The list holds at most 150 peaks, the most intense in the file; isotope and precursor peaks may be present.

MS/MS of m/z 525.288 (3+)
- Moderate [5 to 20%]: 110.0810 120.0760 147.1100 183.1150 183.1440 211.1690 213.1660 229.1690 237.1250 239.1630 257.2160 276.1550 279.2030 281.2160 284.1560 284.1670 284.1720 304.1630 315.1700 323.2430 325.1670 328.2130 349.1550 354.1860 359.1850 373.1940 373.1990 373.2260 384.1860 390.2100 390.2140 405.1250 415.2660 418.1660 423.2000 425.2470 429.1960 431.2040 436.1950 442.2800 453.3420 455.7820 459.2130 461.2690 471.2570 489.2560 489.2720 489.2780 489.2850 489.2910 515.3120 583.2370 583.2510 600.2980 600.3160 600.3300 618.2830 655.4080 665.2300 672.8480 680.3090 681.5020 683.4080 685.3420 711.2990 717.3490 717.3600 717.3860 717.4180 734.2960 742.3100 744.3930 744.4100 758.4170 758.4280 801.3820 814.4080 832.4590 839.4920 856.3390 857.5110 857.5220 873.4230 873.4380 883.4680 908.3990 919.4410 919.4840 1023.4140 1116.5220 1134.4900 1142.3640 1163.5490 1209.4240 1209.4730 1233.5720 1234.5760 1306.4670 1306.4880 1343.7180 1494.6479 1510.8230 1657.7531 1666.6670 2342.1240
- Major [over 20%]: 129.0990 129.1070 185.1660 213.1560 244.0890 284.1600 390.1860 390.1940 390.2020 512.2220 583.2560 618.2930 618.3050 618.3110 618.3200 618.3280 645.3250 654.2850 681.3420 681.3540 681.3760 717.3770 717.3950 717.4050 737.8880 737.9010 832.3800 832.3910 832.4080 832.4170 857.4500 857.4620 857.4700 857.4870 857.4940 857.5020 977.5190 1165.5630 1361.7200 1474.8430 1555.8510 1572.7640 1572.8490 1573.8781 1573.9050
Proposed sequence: VLKVGGTSDVEVNEK
Assignment confidence: 0.99
Alternative assignments: n/a
Matched intensity: 22% | Bond coverage: 12 of 14 | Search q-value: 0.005
Peak assignments:
618.3110,y5+
857.4700,b9+
681.3540,y13++
1361.7200,y13+
717.3770,y6+
390.2020,y3+
213.1560,b2+
185.1660,a2+
832.4080,y7+
129.0990,y1-H2O+
737.8880,y14++
489.2720,y4+
1343.7180,y13-H2O+
655.4080,b7+
471.2570,y4-H2O+
1134.4900,y11+
919.4410,y8+
839.4920,b9-H2O+
672.8480,y13-NH3++
600.2980,y5-H2O+
1116.5220,y11-H2O+
359.1850,y6++
323.2430,b3-H2O+
814.4080,y7-H2O+
328.2130,b7++
276.1550,y2+
1233.5720,y12+
315.1700,int VGGT
147.1100,y1+
1234.5760,y12+ iso1

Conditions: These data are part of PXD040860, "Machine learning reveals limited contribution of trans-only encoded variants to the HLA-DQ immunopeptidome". Derived from Homo sapiens. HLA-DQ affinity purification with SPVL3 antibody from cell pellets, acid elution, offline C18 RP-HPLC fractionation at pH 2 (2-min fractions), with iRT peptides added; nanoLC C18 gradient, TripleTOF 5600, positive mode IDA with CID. Sample details: run type: fraction series; strain: IHW09063; material: HLA-homozygous B lymphoblastoid cells; medium: RPMI with 15% fetal bovine serum and sodium pyruvate; extract: HLA-DQ-bound peptides (SPVL3 antibody affinity eluate); fraction: RP-HPLC fraction 17. Take into account that no protease digestion was applied to these peptides. MS instrument: TripleTOF 5600.